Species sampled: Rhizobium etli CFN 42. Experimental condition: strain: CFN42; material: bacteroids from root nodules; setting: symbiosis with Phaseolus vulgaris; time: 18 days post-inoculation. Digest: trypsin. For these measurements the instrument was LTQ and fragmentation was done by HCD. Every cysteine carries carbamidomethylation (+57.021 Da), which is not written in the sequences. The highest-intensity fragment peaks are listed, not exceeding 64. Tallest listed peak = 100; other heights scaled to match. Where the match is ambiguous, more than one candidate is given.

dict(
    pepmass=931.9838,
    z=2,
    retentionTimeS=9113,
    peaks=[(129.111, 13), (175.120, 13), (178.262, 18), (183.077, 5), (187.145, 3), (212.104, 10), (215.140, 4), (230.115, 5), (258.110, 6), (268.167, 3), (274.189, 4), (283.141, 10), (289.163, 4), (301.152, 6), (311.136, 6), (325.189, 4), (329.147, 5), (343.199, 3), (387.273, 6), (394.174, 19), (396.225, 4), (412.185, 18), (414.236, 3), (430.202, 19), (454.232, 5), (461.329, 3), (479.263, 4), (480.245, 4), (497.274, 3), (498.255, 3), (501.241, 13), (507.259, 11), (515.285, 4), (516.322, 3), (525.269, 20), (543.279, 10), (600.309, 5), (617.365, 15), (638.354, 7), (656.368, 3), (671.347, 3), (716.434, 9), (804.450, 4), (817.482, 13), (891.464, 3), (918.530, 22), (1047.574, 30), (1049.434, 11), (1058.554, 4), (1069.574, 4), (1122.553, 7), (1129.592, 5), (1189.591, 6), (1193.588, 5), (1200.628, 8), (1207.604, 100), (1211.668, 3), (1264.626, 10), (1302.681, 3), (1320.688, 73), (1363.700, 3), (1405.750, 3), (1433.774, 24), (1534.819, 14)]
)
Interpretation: EAGATLLCETTVTELVR
Certainty: firm
PTMs: only the fixed ones | Elemental formula: C78H135N21O29S | Calculated monoisotopic mass: 1861.9455 Da | Error: +4.0 ppm | Matched intensity: 66% | From protein: Protein FixC (RHE_PD00226, Q8KLB7) | Location: 120-136 | Neutral mass: 1861.953 Da | Stretches of unproven order: E1-G3
Fragment matches:
mz,ion
175.120,y1+
183.077,b2-H2O+
187.145,int TL-CO
215.140,int TL
230.115,a3+
258.110,b3+
274.189,y2+
301.152,a4+
311.136,b4-H2O+
329.147,b4+
343.199,int GATL
387.273,y3+
412.185,b5-H2O+
515.285,y9-H2O++
516.322,y4+
525.269,b6-H2O+
543.279,b6+
617.365,y5+
638.354,b7-H2O+
656.368,b7+
716.434,y6+
817.482,y7+
918.530,y8+
1047.574,y9+
1189.591,y10-H2O+
1207.604,y10+
1302.681,y11-H2O+
1320.688,y11+
1433.774,y12+
1534.819,y13+